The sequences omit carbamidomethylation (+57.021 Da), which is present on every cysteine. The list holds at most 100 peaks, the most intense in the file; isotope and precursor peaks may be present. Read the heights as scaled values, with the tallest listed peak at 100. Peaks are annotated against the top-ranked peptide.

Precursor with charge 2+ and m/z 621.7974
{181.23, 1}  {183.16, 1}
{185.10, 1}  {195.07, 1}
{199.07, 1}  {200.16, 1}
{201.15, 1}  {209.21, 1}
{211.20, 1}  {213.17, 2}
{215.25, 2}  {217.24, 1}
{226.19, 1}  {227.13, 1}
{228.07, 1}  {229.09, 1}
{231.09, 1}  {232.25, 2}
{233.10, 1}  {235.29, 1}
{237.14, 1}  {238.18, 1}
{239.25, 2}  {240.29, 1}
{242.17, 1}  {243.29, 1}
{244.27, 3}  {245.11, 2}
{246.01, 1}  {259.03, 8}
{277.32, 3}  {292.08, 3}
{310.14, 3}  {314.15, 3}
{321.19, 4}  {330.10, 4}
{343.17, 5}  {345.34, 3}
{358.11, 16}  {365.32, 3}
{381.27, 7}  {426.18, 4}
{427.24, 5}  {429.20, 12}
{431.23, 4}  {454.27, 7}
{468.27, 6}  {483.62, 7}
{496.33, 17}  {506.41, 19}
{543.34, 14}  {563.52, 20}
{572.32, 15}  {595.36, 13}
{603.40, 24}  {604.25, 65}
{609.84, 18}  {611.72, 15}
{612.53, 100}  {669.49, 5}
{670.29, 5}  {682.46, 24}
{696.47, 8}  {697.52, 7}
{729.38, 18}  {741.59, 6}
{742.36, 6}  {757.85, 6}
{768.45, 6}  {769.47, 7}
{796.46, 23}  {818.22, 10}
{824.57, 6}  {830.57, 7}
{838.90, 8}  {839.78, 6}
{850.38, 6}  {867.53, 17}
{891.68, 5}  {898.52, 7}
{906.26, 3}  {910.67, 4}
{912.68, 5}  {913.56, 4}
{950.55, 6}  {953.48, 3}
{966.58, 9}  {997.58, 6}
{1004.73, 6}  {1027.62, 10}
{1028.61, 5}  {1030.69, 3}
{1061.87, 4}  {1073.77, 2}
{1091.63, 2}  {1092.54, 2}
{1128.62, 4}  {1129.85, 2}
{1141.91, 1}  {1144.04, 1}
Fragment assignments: 181.23: y1, 381.27: y3, 496.33: y4, 682.46: y5, 796.46: y6, 867.53: y7, 966.58: y8, 850.38: y7-17, 259.03: b2-18, 358.11: b3-18, 429.20: b4-18, 543.34: b5-18, 729.38: b6-18, 612.53: precursor-18^2
Leading candidate: EM[Oxidation]VANWDSLR[Label:13C(6)], almost certain
Modifications: oxidation on M2 and a heavy SILAC label on R10 | Elemental formula: C46[13C]6H81N15O18S | Calculated monoisotopic mass: 1241.5806 Da | Precursor mass error: -0.3 ppm | Explained intensity: 37% | Backbone bonds with an ion: 7 of 9 | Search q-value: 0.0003 | Source protein: Leucine--tRNA ligase, cytoplasmic (LARS1, Q9P2J5) | Location: 776-785 | Protein's organism: Homo sapiens

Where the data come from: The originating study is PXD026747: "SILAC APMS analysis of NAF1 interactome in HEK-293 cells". Organism of origin: Homo sapiens. Sample details: strain: Flp-In T-REx 293; material: cells; time: 3 h induction. The sample was digested using trypsin. Mass spectrometer used: LTQ Orbitrap Elite. Fragment tolerance: 0.5 m/z.